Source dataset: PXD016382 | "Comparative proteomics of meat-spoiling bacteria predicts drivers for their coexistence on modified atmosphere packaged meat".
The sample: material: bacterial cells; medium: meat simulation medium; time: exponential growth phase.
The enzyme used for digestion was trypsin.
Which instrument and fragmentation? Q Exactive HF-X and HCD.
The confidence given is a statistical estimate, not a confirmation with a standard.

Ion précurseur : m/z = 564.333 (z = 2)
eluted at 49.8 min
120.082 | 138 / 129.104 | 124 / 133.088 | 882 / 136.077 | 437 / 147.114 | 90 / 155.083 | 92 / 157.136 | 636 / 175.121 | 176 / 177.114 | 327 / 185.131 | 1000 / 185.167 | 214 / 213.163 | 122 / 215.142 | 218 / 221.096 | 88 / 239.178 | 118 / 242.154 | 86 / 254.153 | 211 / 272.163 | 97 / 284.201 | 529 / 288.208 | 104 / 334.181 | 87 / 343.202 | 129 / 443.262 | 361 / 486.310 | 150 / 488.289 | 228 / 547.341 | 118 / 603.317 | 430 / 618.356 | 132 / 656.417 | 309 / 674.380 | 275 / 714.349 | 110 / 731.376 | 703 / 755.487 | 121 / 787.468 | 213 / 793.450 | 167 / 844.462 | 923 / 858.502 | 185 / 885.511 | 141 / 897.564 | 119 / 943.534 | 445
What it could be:
* ALVLQDALER (almost certain, 99%)
Calculated mass: 1126.6346 Da
Intensity explained: 51%
Bond coverage: 6 of 9
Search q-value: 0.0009
Neutral mass: 1126.651 Da
Residues the ladder does not order: A1-L2, A7-E9
Matched peaks:
| m/z | ion |
|---|---|
| 175.121 | y1 +R |
| 488.289 | y4 +ALE |
| 603.317 | y5 +D |
| 731.376 | y6 +Q |
| 844.462 | y7 +L |
| 943.534 | y8 +V |
| 185.131 | b2 +AL |
| 284.201 | b3 +V |
| 714.349 | y6-NH3 |
| 157.136 | a2 |
| 185.167 | internal LV-CO |
| 213.163 | internal LV |
| 242.154 | internal LQ |